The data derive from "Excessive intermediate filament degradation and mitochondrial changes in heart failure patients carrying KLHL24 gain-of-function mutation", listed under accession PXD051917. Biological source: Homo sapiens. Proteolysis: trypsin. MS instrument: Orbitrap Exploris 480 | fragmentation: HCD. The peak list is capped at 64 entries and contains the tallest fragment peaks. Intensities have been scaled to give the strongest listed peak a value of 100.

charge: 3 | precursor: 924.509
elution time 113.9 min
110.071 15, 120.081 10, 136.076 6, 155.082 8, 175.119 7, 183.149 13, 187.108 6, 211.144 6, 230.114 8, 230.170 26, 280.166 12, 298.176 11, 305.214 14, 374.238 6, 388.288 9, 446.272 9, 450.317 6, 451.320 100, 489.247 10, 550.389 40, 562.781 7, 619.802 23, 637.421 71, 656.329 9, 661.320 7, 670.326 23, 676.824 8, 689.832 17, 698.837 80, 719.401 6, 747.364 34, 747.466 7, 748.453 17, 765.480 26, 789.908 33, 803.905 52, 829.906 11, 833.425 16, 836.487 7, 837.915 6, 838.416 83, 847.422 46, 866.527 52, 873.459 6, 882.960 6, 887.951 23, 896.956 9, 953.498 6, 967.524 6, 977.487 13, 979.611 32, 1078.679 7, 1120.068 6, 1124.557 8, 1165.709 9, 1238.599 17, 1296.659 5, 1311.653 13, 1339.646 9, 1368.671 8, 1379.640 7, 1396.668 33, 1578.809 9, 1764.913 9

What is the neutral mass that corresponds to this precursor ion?
Computed: 2770.505 Da. Method: (m/z − 1.00728) × 3.

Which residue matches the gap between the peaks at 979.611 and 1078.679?
That is a gap of 99.068, so it matches valine (V) (residue mass 99.068).

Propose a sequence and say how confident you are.
[TMTpro]-REEEEFNTGPLSVLTQSVK[TMTpro] (0.99)

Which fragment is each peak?
120.081 (imm(F)); 155.082 (int(GP)); 183.149 (int(PL-CO)); 187.108 (int(SV)); 211.144 (int(PL)); 230.114 (int(TQ)); 280.166 (int(PLS-H2O)); 298.176 (int(PLS)); 305.214 (whole tag); 374.238 (y4-H2O(2+)); 451.320 (y1); 489.247 (b5(2+)); 550.389 (y2); 562.781 (b6(2+)); 619.802 (b7(2+)); 637.421 (y3); 661.320 (b8-H2O(2+)); 670.326 (b8(2+)); 689.832 (b9-H2O(2+)); 698.837 (b9(2+)); 719.401 (b3); 747.364 (b10(2+)); 747.466 (y4-H2O); 748.453 (y4-NH3); 765.480 (y4); 803.905 (b11(2+)); 838.416 (b12-H2O(2+)); 847.422 (b12(2+)); 866.527 (y5); 887.951 (b13-H2O(2+)); 896.956 (b13(2+)); 953.498 (b14(2+)); 977.487 (b5); 979.611 (y6); 1078.679 (y7); 1124.557 (b6); 1165.709 (y8); 1238.599 (b7); 1311.653 (a8); 1339.646 (b8); 1368.671 (a9); 1379.640 (b9-NH3); 1396.668 (b9)

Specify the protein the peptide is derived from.
Small nuclear ribonucleoprotein Sm D2 (SNRPD2, P62316), residues 19 to 37.

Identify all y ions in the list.
y1, y2, y3, y4, y5, y6, y7 and y8.

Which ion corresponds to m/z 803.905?
Identity of m/z 803.905: b11(2+) - the first 11 residues (REEEEFNTGPL), charge 2+.